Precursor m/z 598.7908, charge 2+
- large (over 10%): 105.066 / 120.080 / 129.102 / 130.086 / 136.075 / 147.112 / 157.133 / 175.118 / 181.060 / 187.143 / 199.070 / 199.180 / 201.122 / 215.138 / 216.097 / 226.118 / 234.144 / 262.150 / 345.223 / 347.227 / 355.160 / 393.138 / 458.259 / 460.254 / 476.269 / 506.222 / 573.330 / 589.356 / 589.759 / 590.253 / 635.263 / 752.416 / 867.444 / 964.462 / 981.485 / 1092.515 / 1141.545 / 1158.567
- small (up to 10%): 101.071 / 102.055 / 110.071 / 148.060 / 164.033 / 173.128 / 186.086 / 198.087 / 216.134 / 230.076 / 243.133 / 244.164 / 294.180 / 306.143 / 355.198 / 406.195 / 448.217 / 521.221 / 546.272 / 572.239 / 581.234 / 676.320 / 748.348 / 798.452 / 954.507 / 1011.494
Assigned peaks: [(147.112, "y1 +K"), (234.144, "y2 +S"), (347.227, "y3 +L"), (476.269, "y4 +E"), (589.356, "y5 +I"), (752.416, "y6 +Y"), (867.444, "y7 +D"), (981.485, "y8 +N"), (216.097, "b2 +SQ"), (129.102, "y1-H2O"), (130.086, "y1-NH3"), (216.134, "y2-H2O"), (458.259, "y4-H2O"), (964.462, "y8-NH3"), (1092.515, "y9-NH3"), (546.272, "y9-H2O²⁺"), (198.087, "b2-H2O"), (199.070, "b2-NH3"), (173.128, "LS-CO internal"), (201.122, "LS internal"), (215.138, "IE-CO internal"), (230.076, "ND internal"), (243.133, "IE internal"), (393.138, "NDY internal"), (406.195, "YIE internal"), (506.222, "NDYI internal"), (521.221, "DYIE internal"), (101.071, "immonium Q"), (102.055, "immonium E"), (136.075, "immonium Y")]
Peptide call: SQNDYIELSK
Estimated confidence: 0.99
Alternatives: none in contention
Formula: C51H81N13O20
Source protein: Cell division protein ZapE (zapE, Q9KUF3)
Taxon: Vibrio cholerae

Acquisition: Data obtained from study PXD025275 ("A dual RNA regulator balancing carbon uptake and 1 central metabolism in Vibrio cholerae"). organism=Vibrio cholerae O1 biovar El Tor str. N16961. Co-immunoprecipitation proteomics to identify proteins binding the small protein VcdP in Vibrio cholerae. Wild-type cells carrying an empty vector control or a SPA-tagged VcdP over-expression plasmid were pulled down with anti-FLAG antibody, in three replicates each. Recorded for this sample: material: cell lysate immunoprecipitate; genotype: wild type with SPA-tagged vcdP over-expression plasmid; treatment: anti-FLAG pull-down; medium: LB; time: mid-log phase. The proteins had been digested by trypsin. Mass spectrometer Q Exactive Plus, fragmentation HCD.